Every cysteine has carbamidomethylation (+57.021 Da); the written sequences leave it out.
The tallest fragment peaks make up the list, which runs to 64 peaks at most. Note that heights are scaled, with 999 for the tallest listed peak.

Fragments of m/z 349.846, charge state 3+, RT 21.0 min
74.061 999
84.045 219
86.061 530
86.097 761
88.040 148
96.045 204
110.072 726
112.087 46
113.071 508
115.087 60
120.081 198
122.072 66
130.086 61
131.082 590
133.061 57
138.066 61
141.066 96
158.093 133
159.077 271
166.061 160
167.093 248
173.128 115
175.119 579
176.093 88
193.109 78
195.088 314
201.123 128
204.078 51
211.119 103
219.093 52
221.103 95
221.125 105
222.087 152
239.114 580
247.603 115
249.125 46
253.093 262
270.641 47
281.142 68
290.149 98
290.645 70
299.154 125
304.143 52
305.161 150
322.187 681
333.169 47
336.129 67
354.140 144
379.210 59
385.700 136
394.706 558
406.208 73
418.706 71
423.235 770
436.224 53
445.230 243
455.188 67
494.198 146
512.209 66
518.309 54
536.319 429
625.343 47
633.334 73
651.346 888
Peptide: GTTHDLTFR
Chance of being right: 99%
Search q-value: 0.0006 | Neutral mass: 1046.516 Da | Peptide ends: one end was not made by the enzyme | Order not shown by the fragments: G1-T2
Marked peaks: 175.119 y1, 322.187 y2, 423.235 y3, 536.319 y4, 651.346 y5, 394.706 y6++, 445.230 y7++, 159.077 b2, 512.209 b5, 158.093 y1-NH3, 305.161 y2-NH3, 406.208 y3-NH3, 518.309 y4-H2O, 633.334 y5-H2O, 385.700 y6-H2O++, 436.224 y7-H2O++, 141.066 b2-H2O, 494.198 b5-H2O, 247.603 b5-H2O++, 304.143 b6-H2O++, 131.082 a2, 211.119 int. TH-CO, 221.103 int. TH-H2O, 239.114 int. TH, 249.125 int. TF, 253.093 int. HD, 336.129 int. THD-H2O, 354.140 int. THD, 455.188 int. TTHD, 74.061 imm(T), 86.097 imm(L/I), 88.040 imm(D), 110.072 imm(H), 112.087 imm(R-NH3), 120.081 imm(F)

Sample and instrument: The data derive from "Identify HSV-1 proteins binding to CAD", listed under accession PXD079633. Taxon: Homo sapiens. Conditions of this sample: strain: HEK293T; material: cell lysate; genotype: overexpression of Flag-tagged CAD; treatment: HSV-1 infection. The sample was digested using trypsin. Fragmentation: HCD; instrument: Q Exactive.